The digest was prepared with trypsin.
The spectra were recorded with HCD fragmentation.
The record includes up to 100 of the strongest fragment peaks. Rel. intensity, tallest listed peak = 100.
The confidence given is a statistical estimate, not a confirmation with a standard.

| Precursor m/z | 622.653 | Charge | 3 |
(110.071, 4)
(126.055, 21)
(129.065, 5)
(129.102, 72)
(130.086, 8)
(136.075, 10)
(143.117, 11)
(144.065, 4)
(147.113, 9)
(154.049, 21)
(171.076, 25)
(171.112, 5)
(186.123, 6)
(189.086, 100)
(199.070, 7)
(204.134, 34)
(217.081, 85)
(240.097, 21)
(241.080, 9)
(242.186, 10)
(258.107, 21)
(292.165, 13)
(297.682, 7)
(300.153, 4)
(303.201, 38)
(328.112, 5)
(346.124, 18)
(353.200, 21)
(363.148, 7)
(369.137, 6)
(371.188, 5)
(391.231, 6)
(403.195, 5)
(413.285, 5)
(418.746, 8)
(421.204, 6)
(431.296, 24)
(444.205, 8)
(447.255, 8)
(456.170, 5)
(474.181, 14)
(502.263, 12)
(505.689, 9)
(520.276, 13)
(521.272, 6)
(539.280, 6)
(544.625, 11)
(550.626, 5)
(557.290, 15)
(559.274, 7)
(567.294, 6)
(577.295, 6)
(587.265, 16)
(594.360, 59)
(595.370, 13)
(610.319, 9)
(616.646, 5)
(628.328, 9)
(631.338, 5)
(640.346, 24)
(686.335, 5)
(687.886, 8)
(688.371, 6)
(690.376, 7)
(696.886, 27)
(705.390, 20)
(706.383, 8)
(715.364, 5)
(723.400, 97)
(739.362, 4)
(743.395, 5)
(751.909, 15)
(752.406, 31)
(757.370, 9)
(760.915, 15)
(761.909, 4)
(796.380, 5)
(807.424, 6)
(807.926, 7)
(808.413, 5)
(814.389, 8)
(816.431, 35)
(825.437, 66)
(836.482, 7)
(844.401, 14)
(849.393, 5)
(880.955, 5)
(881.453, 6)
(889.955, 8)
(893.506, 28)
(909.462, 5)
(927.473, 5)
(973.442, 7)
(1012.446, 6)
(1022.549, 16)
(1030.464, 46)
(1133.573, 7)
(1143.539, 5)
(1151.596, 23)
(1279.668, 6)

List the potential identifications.
- SEEQLKEEGIEYKVGK, 99%

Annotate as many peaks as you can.
y1-H2O+ at 129.10, y1-NH3+ at 130.09, immonium Y at 136.08, GI-CO internal at 143.12, y1+ at 147.11, GI internal at 171.11, y2-H2O+ at 186.12, a2+ at 189.09, b2-H2O+ at 199.07, y2+ at 204.13, b2+ at 217.08, EQ-H2O internal at 240.10, LK internal at 242.19, EQ internal at 258.11, YK internal at 292.17, y5++ at 297.68, EGI internal at 300.15, y3+ at 303.20, b3-H2O+ at 328.11, b3+ at 346.12, y6-H2O++ at 353.20, EQL internal at 371.19, YKV internal at 391.23, EYK-H2O internal at 403.20, y4-H2O+ at 413.29, y7++ at 418.75, EYK internal at 421.20, y4+ at 431.30, KEEG internal at 444.21, y8++ at 447.26, b4-H2O+ at 456.17, b4+ at 474.18, EYKV internal at 520.28, y14+++ at 550.63, a5+ at 559.27, y10-H2O++ at 567.29, b5+ at 587.27, y5+ at 594.36, parent-H2O+++ at 616.65, y11-H2O++ at 631.34, y11++ at 640.35, y12-H2O++ at 687.89, y12-NH3++ at 688.37, y12++ at 696.89, y6-H2O+ at 705.39, b6+ at 715.36, y6+ at 723.40, y13-H2O++ at 751.91, y13-NH3++ at 752.41, y13++ at 760.92, y14-H2O++ at 816.43, y14++ at 825.44, y7+ at 836.48, b7+ at 844.40, y15-H2O++ at 880.96, y15-NH3++ at 881.45, y15++ at 889.96, y8+ at 893.51, b8+ at 973.44, b9-H2O+ at 1012.45, y9+ at 1022.55, b9+ at 1030.46, y10-H2O+ at 1133.57, b10+ at 1143.54, y10+ at 1151.60